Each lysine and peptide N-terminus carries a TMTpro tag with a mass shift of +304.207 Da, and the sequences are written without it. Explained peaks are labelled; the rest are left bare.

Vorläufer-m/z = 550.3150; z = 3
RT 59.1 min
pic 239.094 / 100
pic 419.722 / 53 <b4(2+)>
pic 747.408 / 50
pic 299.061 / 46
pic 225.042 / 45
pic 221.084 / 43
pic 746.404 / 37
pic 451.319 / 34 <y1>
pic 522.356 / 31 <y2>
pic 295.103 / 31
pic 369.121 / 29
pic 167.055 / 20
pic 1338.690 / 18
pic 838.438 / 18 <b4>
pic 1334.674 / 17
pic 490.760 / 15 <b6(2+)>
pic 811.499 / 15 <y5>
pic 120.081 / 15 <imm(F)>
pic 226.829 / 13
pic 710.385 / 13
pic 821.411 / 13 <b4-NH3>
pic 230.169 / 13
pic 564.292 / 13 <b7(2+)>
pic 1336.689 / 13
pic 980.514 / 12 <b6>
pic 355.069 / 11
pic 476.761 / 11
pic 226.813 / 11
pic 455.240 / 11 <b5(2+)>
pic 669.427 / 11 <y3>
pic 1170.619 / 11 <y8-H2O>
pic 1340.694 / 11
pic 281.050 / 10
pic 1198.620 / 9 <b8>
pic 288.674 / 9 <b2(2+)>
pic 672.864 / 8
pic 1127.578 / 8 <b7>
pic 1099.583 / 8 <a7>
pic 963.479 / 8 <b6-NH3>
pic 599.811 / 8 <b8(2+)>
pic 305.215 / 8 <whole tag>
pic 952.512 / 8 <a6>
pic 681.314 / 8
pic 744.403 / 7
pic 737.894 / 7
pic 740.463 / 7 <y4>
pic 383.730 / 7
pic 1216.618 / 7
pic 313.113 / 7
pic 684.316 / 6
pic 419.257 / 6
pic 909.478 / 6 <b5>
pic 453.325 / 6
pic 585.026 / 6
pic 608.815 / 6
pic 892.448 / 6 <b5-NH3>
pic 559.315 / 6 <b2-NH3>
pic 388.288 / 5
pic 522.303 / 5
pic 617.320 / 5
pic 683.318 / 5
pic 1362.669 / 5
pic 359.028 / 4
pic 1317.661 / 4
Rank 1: RDFDAAFAK [very strong, 99%]
Mods: only the fixed ones
Formula: C63[13C]14H119N15[15N]4O20
Monoisotopic mass: 1647.9230 Da
Error: +0.1 ppm
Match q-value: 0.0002
Precursor neutral mass: 1647.923 Da

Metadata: Enzyme: trypsin. Data were collected on Orbitrap Fusion Lumos.